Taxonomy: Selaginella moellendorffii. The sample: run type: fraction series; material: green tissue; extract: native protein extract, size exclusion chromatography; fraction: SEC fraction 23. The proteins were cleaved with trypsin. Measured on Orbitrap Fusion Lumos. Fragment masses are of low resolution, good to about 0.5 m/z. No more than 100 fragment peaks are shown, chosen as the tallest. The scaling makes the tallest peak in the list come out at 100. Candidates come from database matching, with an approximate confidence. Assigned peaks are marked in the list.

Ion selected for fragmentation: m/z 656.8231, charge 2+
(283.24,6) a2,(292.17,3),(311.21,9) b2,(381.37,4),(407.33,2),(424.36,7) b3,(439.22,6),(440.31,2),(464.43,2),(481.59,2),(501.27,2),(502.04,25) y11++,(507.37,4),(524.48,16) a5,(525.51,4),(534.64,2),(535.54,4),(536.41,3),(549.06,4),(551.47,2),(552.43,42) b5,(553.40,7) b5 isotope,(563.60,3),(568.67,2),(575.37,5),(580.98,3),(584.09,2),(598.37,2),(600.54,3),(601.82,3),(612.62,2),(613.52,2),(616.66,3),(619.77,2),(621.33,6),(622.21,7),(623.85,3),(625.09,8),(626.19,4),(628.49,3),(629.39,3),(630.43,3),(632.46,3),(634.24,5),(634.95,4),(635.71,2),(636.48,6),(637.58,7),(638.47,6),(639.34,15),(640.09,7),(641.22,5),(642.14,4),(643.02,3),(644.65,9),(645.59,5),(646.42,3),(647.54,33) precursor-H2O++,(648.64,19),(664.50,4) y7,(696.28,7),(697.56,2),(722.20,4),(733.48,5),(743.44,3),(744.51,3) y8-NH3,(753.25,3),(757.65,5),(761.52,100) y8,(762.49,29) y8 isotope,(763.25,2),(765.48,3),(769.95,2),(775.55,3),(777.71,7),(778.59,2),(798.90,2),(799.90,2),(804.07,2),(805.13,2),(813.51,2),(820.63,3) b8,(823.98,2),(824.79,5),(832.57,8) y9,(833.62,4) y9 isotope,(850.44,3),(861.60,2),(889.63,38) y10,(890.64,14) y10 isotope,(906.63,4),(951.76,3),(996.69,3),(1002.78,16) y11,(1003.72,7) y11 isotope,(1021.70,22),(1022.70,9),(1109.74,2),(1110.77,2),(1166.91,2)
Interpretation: FYLGAPGNGAAM[Oxidation]K (99%)
Mods: oxidation on M12; Calculated mass: 1311.6282 Da; Mass error: +2.7 ppm; Share of listed intensity explained: 52%; Cleavages seen: 6 of 12; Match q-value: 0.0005